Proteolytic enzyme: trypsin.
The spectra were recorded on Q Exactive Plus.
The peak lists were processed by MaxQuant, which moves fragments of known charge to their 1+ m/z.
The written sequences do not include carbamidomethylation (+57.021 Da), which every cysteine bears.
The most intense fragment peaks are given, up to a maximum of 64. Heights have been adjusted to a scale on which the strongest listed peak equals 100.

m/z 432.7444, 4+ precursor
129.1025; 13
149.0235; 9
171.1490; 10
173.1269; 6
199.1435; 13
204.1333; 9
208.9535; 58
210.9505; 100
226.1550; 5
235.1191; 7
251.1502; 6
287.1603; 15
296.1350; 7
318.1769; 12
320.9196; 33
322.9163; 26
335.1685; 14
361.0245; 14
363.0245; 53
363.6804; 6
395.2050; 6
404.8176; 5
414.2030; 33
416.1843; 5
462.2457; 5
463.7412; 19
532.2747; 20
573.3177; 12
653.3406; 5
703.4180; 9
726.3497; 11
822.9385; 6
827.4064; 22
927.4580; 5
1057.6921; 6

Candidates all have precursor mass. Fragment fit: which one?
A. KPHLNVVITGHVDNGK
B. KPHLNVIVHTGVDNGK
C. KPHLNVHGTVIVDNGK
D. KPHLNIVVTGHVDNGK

(D)
Matched ions (b and y): 9 for A, 7 for B, 4 for C and 11 for D.

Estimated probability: 99%
Ions assigned: 129.1025 [y1-H2O] | 204.1333 [y2] | 226.1550 [b2] | 287.1603 [b5-NH3^2] | 296.1350 [internal TGH] | 318.1769 [y3] | 335.1685 [y6^2] | 363.6804 [y7^2] | 395.2050 [internal VTGH] | 414.2030 [y8^2] | 416.1843 [y4-NH3] | 462.2457 [internal PHLN] | 463.7412 [y9^2] | 532.2747 [y5] | 573.3177 [b5-NH3] | 703.4180 [b6] | 726.3497 [y7] | 827.4064 [y8]